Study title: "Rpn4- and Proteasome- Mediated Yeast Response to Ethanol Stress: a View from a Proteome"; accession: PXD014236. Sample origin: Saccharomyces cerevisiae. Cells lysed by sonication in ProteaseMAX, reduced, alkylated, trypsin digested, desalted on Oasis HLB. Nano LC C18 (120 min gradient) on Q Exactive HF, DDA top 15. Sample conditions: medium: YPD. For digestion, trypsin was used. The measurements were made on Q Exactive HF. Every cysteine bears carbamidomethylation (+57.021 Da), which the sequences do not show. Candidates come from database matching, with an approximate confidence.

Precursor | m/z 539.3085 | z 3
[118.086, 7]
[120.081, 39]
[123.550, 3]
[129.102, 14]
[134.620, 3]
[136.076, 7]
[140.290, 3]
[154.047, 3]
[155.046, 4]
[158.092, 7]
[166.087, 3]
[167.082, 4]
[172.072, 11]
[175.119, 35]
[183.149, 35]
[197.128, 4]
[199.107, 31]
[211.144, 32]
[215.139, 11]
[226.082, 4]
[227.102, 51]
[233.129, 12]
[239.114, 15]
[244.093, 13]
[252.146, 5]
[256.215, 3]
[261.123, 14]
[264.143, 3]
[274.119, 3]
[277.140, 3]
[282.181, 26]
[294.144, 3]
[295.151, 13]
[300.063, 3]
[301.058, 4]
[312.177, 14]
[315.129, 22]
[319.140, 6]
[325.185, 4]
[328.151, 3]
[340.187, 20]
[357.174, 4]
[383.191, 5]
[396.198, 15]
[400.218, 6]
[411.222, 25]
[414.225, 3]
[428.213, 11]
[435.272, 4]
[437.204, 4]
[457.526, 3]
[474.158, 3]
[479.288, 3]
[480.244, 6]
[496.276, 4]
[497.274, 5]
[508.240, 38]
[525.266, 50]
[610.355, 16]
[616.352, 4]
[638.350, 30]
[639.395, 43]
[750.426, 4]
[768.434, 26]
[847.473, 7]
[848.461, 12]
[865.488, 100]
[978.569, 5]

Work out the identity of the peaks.
y1+ +R at 175.12; y2+ +H at 312.18; y5+ +IIT at 639.40; y6+ +E at 768.43; y7+ +P at 865.49; y8+ +L at 978.57; b2+ +PL at 211.14; b3+ +A at 282.18; b4+ +E at 411.22; b5+ +N at 525.27; b6+ +I at 638.35; y1-NH3+ at 158.09; y2-NH3+ at 295.15; y3-NH3+ at 396.20; y6-H2O+ at 750.43; y7-H2O+ at 847.47; y7-NH3+ at 848.46; b5-NH3+ at 508.24; a2+ at 183.15; a5+ at 497.27; a6+ at 610.36; int. IT-H2O at 197.13; int. PE-CO at 199.11; int. IT at 215.14; int. EN-H2O at 226.08; int. PE at 227.10; int. TH at 239.11; int. EN at 244.09; int. AEN at 315.13; int. LPE at 340.19; int. ENI at 357.17; int. LAEN at 428.21

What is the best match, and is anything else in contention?
1. PLAENILPEIITHR [99%]

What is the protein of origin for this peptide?
COPII coat assembly protein SEC16 (SEC16, P48415), residues 953 to 966.

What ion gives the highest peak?
The signal at m/z 865.488 is annotated y7+: the last 7 residues (PEIITHR), charge 1+.